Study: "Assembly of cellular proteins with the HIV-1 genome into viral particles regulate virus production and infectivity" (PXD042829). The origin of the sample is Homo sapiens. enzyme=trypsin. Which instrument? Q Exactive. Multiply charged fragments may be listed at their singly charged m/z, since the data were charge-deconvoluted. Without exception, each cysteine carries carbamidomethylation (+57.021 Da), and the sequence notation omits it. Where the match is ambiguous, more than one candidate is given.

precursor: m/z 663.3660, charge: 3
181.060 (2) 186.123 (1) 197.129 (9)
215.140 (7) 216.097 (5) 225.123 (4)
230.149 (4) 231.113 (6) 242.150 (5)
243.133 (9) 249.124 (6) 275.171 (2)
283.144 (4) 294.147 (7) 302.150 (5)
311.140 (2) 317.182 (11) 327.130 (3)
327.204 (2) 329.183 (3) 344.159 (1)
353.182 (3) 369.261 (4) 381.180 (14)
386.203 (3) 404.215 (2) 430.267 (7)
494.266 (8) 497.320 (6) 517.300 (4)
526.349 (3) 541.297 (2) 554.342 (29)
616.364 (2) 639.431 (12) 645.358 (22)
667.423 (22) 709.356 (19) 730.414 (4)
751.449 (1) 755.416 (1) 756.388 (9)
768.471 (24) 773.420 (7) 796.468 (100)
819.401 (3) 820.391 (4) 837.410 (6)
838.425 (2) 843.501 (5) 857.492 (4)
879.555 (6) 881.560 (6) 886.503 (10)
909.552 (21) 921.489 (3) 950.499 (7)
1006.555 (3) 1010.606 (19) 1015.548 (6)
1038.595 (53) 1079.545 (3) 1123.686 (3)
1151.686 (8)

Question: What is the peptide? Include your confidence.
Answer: RVLQGLEIELQSQLSM[+15.9949]K
Confidence: firm

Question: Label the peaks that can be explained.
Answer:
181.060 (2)[unassigned] 186.123 (1)[unassigned] 197.129 (9)[unassigned]
215.140 (7)[internal LE-28] 216.097 (5)[internal QS] 225.123 (4)[internal LE-18]
230.149 (4)[y2-64] 231.113 (6)[unassigned] 242.150 (5)[internal LQ]
243.133 (9)[internal LE] 249.124 (6)[unassigned] 275.171 (2)[unassigned]
283.144 (4)[unassigned] 294.147 (7)[y2] 302.150 (5)[unassigned]
311.140 (2)[unassigned] 317.182 (11)[y3-64] 327.130 (3)[unassigned]
327.204 (2)[unassigned] 329.183 (3)[internal LQS] 344.159 (1)[internal QSQ]
353.182 (3)[unassigned] 369.261 (4)[b3] 381.180 (14)[y3]
386.203 (3)[unassigned] 404.215 (2)[unassigned] 430.267 (7)[y4-64]
494.266 (8)[y4] 497.320 (6)[b4] 517.300 (4)[unassigned]
526.349 (3)[a5] 541.297 (2)[unassigned] 554.342 (29)[b5]
616.364 (2)[unassigned] 639.431 (12)[a6] 645.358 (22)[y6-64]
667.423 (22)[b6] 709.356 (19)[y6] 730.414 (4)[unassigned]
751.449 (1)[unassigned] 755.416 (1)[unassigned] 756.388 (9)[unassigned]
768.471 (24)[a7] 773.420 (7)[y7-64] 796.468 (100)[b7]
819.401 (3)[y7-18] 820.391 (4)[y7-17] 837.410 (6)[y7]
838.425 (2)[unassigned] 843.501 (5)[unassigned] 857.492 (4)[unassigned]
879.555 (6)[unassigned] 881.560 (6)[a8] 886.503 (10)[y8-64]
909.552 (21)[b8] 921.489 (3)[b16^2+] 950.499 (7)[y8]
1006.555 (3)[unassigned] 1010.606 (19)[a9] 1015.548 (6)[y9-64]
1038.595 (53)[b9] 1079.545 (3)[y9] 1123.686 (3)[a10]
1151.686 (8)[b10]

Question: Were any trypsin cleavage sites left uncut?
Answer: 1 missed: after R1.

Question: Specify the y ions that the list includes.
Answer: y2, y3, y4, y6, y7, y8 and y9.

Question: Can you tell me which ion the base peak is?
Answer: The ion at m/z 796.468 is b7, corresponding to the first 7 residues (RVLQGLE), charge 1+.

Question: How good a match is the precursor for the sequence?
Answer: With a calculated m/z of 663.3663, the error comes to -0.5 ppm.